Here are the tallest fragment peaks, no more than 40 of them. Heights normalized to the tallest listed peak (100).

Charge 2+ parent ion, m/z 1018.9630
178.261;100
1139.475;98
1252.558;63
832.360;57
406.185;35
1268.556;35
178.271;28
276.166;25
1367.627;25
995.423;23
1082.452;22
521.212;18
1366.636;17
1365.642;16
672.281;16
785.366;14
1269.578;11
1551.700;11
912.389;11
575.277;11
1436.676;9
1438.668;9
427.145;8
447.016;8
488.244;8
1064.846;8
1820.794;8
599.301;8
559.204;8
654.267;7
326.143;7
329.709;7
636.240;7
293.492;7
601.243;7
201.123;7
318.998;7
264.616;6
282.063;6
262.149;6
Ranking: {"LDQEDALLGSYPVDDGC(cam)R(me)": 0.75, "LDQEDALLGSYPVDD(me)GC(cam)R": 0.10}
The fragments leave the site open.
Annotation for the first candidate:
- a2, 201.123
- y3, 406.185
- y4, 521.212
- b5, 601.243
- y5, 636.240
- b6-H2O, 654.267
- b6, 672.281
- b7, 785.366
- y7, 832.360
- y8, 995.423
- y9, 1082.452
- y10, 1139.475
- y11, 1252.558
- y12, 1365.642
- y12 iso1, 1366.636
- y13, 1436.676
- y14, 1551.700

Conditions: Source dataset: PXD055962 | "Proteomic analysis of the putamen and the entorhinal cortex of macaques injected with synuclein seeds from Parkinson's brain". Conditions of this sample: organism: Papio (baboon). Digestion of the proteins employed trypsin. The spectra come from Orbitrap Fusion Lumos, and fragmentation was by HCD.